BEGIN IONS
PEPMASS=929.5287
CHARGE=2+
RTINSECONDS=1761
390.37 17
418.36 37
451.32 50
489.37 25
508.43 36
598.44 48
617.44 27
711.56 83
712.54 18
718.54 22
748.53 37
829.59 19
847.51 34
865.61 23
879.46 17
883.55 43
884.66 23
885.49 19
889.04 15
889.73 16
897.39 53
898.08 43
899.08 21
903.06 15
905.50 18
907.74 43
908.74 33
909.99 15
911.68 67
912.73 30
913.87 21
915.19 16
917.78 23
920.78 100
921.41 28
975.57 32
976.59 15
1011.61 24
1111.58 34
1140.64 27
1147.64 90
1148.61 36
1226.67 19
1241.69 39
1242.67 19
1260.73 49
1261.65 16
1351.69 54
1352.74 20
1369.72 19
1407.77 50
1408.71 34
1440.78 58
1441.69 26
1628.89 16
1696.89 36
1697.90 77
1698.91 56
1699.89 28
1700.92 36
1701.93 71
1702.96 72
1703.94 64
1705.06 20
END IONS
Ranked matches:
  (tmtpro)-LAQTEQGDIFK(tmtpro) 99%
Chemical formula: C71[13C]14H138N16[15N]4O25; Theoretical neutral mass: 1857.0493 Da; Error: -3.5 ppm; Intensity explained: 48%; Bonds covered: 9 of 10; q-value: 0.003; Source protein: Splicing factor 3B subunit 3 (SF3B3, Q15393); Protein positions: 302-312; Specificity: one end was not made by the enzyme; Order not shown by the fragments: G7-D8
Peak labels:
390.37 → a1
418.36 → b1
451.32 → y1
489.37 → b2
598.44 → y2
617.44 → b3
711.56 → y3
712.54 → y3 isotope
718.54 → b4
829.59 → b5-H2O
847.51 → b5
865.61 → y5-H2O
883.55 → y5
884.66 → y5 isotope
920.78 → p-H2O^2
975.57 → b6
976.59 → b6 isotope
1011.61 → y6
1140.64 → y7
1147.64 → b8
1148.61 → b8 isotope
1241.69 → y8
1260.73 → b9
1261.65 → b9 isotope
1369.72 → y9
1407.77 → b10
1408.71 → b10 isotope
1440.78 → y10
1441.69 → y10 isotope

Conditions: This sample is of Homo sapiens origin. Trypsin digestion with RapiGest, TMTpro 16plex labelling, C18 SPE, Accucore150 column 180 min gradient, Orbitrap Fusion Lumos, MS3 TMT with real-time search. Sample details: strain: HEK293T; material: cultured cells; extract: AHA-labelled newly synthesized proteins, streptavidin enrichment. The protein sample was treated with trypsin for digestion. MS instrument: Orbitrap Fusion Lumos | fragmentation: CID. MS2 resolution: low (0.5 m/z tolerance).